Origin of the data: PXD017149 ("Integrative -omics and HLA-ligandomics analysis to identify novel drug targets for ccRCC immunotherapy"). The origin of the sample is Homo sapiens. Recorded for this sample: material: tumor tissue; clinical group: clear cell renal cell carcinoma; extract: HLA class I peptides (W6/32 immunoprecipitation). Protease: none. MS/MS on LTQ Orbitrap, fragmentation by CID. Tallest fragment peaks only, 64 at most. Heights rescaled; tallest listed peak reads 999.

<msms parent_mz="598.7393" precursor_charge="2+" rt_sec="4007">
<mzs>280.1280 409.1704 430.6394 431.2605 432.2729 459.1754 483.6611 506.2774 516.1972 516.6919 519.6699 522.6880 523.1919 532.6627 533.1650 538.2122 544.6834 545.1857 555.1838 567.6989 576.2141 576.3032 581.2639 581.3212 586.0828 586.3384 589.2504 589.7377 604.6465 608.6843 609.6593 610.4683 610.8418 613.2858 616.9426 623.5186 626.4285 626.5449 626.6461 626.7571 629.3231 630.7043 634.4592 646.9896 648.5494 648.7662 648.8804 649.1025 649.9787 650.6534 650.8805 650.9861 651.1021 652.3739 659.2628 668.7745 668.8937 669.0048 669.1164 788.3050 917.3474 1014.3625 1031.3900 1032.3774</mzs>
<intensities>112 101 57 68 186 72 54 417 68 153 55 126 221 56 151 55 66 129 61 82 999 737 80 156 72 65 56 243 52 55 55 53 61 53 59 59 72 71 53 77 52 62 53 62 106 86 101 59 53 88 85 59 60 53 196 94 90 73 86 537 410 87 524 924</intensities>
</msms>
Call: [-17.0265]-QMREMEENF, probability 99%
Mods: cyclisation to pyroglutamate on the N-terminus
Chemical formula: C49H73N13O18S2
Protein match: Vimentin (VIM, P08670)
Position in protein: 343-351
Protein's organism: Homo sapiens
Fragment matches: y2 at 280.1280, y3 at 409.1704, b7(2+) at 459.1754, b8(2+) at 516.1972, y4 at 538.2122, p-18(2+) at 589.7377, b5 at 659.2628, b6 at 788.3050, b7 at 917.3474, b8-17 at 1014.3625, b8 at 1031.3900